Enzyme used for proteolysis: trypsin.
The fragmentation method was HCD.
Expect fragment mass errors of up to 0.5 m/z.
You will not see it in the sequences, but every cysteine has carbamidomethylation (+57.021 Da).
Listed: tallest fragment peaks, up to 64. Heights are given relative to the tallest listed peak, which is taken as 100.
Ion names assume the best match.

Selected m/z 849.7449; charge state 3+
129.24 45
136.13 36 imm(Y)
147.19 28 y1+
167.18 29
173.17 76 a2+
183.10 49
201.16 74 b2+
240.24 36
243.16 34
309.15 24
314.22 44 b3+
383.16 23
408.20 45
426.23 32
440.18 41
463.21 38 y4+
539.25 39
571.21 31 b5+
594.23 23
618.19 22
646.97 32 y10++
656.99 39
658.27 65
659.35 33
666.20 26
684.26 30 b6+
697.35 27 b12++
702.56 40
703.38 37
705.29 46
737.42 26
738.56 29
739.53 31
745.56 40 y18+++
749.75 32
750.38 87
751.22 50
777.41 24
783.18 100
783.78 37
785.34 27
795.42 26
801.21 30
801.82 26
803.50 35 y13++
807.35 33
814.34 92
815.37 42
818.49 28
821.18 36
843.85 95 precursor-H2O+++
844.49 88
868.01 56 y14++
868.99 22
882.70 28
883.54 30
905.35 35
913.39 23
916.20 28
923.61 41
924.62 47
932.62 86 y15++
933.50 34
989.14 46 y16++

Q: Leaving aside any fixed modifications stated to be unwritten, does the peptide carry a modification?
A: No modification to report.

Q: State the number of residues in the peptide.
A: It contains 21 residues.

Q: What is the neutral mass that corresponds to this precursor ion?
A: Subtract 1.00728 from the m/z and multiply the result by 3: 2546.213 Da.

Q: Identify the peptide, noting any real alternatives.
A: SLLEKLEEEALHEYREDSNDK (very high)

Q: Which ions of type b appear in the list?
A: b2, b3, b5, b6 and b12.